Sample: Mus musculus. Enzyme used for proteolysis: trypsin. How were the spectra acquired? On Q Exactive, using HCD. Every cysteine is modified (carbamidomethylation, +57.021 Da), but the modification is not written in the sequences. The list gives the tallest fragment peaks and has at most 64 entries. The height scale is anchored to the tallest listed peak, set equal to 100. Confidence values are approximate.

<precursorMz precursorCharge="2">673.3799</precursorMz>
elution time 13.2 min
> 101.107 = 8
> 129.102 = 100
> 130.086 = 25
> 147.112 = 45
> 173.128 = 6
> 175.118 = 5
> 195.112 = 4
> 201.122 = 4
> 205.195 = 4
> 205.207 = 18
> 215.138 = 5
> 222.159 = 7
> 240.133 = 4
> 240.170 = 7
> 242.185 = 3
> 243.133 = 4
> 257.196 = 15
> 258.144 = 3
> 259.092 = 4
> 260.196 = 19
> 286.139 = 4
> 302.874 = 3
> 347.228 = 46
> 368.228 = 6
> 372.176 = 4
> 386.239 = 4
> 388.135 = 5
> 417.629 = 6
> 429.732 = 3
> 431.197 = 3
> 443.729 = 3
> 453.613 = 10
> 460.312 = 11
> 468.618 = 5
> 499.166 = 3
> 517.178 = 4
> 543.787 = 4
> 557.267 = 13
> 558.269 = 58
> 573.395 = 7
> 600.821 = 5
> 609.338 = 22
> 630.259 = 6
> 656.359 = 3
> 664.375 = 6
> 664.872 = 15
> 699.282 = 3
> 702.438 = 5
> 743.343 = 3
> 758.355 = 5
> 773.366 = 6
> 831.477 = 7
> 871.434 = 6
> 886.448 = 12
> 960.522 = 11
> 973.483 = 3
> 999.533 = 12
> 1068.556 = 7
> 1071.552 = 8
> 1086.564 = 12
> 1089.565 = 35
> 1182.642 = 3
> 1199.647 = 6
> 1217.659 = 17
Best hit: KKEEEELISLK
Estimated confidence: 0.99
Alternatives: -
PTMs: none
Chemical formula: C59H104N14O21
Mass error: -3.6 ppm
From protein: Troponin T, cardiac muscle (Tnnt2, P50752)
Organism: Mus musculus
Precursor neutral mass: 1344.745 Da
Residues whose order the peaks leave open: none
Annotation: {"a1": 101.107, "y1-H2O": 129.102, "y1-NH3": 130.086, "y1": 147.112, "internal-IS-CO": 173.128, "internal-IS": 201.122, "internal-EL-CO": 215.138, "internal-KE-H2O": 240.133, "b2-NH3": 240.170, "y2-H2O": 242.185, "internal-EL": 243.133, "b2": 257.196, "internal-KE": 258.144, "internal-EE": 259.092, "y2": 260.196, "y3": 347.228, "b3-H2O": 368.228, "internal-EEL": 372.176, "b3": 386.239, "internal-EEE": 388.135, "b7++": 443.729, "y4": 460.312, "internal-EEEE": 517.178, "b9++": 543.787, "y5": 573.395, "y10-NH3++": 600.821, "y10++": 609.338, "p-H2O++": 664.375, "p-NH3++": 664.872, "y6": 702.438, "b6": 773.366, "y7": 831.477, "b7": 886.448, "y8": 960.522, "b8": 999.533, "b9-H2O": 1068.556, "y9-H2O": 1071.552, "b9": 1086.564, "y9": 1089.565, "b10": 1199.647, "y10": 1217.659}